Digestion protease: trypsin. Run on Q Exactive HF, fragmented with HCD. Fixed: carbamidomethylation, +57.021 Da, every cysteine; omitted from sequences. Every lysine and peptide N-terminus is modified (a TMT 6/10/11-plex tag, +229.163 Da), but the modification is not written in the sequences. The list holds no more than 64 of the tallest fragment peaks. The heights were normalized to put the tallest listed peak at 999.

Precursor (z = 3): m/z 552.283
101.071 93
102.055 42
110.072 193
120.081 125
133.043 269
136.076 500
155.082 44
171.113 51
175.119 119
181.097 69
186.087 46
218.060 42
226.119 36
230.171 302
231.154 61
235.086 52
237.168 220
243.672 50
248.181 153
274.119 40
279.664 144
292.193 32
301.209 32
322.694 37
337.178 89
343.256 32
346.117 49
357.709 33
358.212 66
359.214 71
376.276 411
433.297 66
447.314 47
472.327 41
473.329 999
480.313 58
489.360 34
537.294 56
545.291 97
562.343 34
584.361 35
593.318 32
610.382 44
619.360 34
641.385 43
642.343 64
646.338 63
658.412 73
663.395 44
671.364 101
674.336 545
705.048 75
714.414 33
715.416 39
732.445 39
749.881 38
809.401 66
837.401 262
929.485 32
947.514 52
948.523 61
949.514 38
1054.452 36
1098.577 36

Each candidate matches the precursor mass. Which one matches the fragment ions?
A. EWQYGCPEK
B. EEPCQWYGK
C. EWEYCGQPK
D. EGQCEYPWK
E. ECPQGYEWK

Answer: C
b and y ions matched to peaks: 3 for A, 3 for B, 9 for C, 2 for D and 2 for E.

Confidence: very strong
Explained peaks: immonium Q 101.07 | immonium E 102.06 | immonium C(cam) 133.04 | immonium Y 136.08 | GQ internal 186.09 | CG internal 218.06 | QP internal 226.12 | tag ion 230.17 | y2++ 237.17 | CGQ internal 346.12 | b1 359.21 | y1 376.28 | y2 473.33 | b2 545.29 | y3-NH3 584.36 | y4-NH3 641.39 | a3 646.34 | y4 658.41 | b3 674.34 | a4 809.40 | b4 837.40 | b6 1054.45